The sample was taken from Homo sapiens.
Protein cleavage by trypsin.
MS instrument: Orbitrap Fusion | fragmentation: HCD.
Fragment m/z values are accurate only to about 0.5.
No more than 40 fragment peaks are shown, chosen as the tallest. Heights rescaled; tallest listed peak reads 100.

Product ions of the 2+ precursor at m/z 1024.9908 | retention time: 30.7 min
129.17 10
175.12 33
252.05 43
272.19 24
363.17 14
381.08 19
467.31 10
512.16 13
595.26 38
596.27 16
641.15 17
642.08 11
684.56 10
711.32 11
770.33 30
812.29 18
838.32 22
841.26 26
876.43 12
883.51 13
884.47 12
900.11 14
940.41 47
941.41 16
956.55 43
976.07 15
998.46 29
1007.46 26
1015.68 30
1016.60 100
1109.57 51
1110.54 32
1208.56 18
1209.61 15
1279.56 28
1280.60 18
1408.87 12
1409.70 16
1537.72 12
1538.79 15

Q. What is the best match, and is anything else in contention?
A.
#1 HNEMEEAVGTIKDKYER, 0.99

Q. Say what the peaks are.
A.
  175.12 y1
  252.05 b2
  363.17 b3-H2O
  381.08 b3
  467.31 y3
  512.16 b4
  595.26 y4
  596.27 y4 13C
  641.15 b5
  770.33 b6
  838.32 y6
  841.26 b7
  940.41 b8
  941.41 b8 13C
  956.55 y16++
  1015.68 parent-H2O++
  1109.57 y9
  1110.54 y9 13C
  1208.56 y10
  1209.61 y10 13C
  1279.56 y11
  1280.60 y11 13C
  1408.87 y12
  1537.72 y13

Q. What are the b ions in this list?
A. b2, b3, b4, b5, b6, b7 and b8.

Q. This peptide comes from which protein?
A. Serine/threonine-protein kinase MRCK beta (CDC42BPB, Q9Y5S2), residues 748 to 764.